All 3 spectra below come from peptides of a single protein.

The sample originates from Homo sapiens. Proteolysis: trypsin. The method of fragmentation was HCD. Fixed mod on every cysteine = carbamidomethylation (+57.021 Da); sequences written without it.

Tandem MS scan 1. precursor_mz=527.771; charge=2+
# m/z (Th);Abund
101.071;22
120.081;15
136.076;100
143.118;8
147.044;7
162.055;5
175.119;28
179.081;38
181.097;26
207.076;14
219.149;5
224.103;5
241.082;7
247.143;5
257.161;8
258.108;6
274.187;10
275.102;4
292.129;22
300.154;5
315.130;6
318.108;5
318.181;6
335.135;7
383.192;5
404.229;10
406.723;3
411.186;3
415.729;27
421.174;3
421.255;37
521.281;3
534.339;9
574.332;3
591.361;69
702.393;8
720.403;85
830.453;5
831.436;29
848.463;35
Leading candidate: (+43.01)-YQEGIFVR (near certain, 99%)
Matched peaks: 101.07 is imm Q, 120.08 is imm F, 136.08 is imm Y, 175.12 is y_1, 179.08 is a_1, 207.08 is b_1, 219.15 is int(FV-CO), 247.14 is int(FV), 257.16 is y_2-NH3, 258.11 is int(QE), 274.19 is y_2, 300.15 is int(EGI), 315.13 is int(QEG), 318.11 is b_2-NH3, 318.18 is int(GIF), 335.14 is b_2, 404.23 is y_3-NH3, 415.73 is y_7-H2O^2+, 421.26 is y_3, 534.34 is y_4, 574.33 is y_5-NH3, 591.36 is y_5, 702.39 is y_6-H2O, 720.40 is y_6, 830.45 is y_7-H2O, 831.44 is y_7-NH3, 848.46 is y_7

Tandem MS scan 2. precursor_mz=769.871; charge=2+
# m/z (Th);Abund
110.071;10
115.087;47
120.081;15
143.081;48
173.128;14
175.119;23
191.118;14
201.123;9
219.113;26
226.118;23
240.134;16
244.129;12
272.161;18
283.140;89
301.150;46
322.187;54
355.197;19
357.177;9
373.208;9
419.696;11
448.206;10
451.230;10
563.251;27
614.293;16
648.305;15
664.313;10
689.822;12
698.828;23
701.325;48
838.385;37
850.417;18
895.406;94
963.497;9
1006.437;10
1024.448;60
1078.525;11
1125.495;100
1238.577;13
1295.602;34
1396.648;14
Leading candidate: (+43.01)-VTGLTEGHSYEFR (near certain, 99%)
Matched peaks: 110.07 is imm H, 115.09 is a_1, 120.08 is imm F, 143.08 is b_1, 175.12 is y_1, 226.12 is b_2-H2O, 244.13 is b_2, 272.16 is int(TGL), 283.14 is b_3-H2O, 301.15 is b_3, 322.19 is y_2, 373.21 is int(TGLT), 419.70 is y_6^2+, 448.21 is y_7^2+, 451.23 is y_3, 563.25 is y_9^2+, 614.29 is y_4, 648.31 is y_11^2+, 689.82 is y_12-H2O^2+, 698.83 is y_12^2+, 701.33 is y_5, 838.39 is y_6, 895.41 is y_7, 1006.44 is y_8-H2O, 1024.45 is y_8, 1125.50 is y_9, 1238.58 is y_10, 1295.60 is y_11, 1396.65 is y_12

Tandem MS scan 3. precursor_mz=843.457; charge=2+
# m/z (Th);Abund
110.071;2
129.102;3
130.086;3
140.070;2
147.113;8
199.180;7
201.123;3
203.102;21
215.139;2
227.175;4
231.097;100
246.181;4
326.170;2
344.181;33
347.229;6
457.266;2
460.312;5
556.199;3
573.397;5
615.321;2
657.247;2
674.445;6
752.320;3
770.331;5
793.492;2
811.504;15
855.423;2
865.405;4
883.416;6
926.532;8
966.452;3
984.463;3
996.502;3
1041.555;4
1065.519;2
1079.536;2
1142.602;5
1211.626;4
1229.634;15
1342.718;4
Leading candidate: TEIISTDN(+0.98)HTLLTVK (near certain, 99%)
Matched peaks: 110.07 is imm H, 129.10 is y_1-H2O, 130.09 is y_1-NH3, 147.11 is y_1, 199.18 is int(II-CO), 201.12 is int(IS), 203.10 is a_2, 215.14 is int(TL), 227.18 is int(II), 231.10 is b_2, 246.18 is y_2, 326.17 is b_3-H2O, 344.18 is b_3, 347.23 is y_3, 457.27 is b_4, 460.31 is y_4, 573.40 is y_5, 615.32 is y_11^2+, 674.45 is y_6, 793.49 is y_7-H2O, 811.50 is y_7, 926.53 is y_8, 1041.56 is y_9, 1142.60 is y_10, 1211.63 is y_11-H2O, 1229.63 is y_11, 1342.72 is y_12

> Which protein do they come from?
Titin (TTN, Q8WZ42).